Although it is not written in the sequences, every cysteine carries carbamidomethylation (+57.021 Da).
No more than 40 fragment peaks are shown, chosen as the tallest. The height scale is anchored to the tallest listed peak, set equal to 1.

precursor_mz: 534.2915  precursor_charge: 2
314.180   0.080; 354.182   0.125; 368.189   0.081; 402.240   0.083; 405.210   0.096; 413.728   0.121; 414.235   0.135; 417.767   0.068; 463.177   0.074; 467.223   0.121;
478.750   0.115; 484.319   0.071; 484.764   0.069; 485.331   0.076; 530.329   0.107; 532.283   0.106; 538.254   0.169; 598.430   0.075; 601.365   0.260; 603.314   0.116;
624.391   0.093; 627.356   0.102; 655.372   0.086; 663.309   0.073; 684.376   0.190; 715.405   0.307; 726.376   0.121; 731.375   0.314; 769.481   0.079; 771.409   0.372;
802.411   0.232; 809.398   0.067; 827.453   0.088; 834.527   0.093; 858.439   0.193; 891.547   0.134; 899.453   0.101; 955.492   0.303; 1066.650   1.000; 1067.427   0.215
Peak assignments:
y8-NH3^2+ 413.728
y4-NH3 414.235
b4 467.223
y5 530.329
b5 538.254
y6 601.365
y7 715.405
Rank 1: [-18.0106]-EIQNAVQGVK
Assignment confidence: low
Observed mass: 1066.568 Da

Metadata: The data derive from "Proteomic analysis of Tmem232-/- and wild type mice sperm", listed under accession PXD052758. Sample: Mus musculus. Experimental condition: material: sperm from caudal epididymis; time: 8 weeks old; multiplexed genotypes: Tmem232 knockout and wild type. Protease: trypsin. Acquisition instrument: timsTOF Pro. Multiply charged fragments may be listed at their singly charged m/z, since the data were charge-deconvoluted.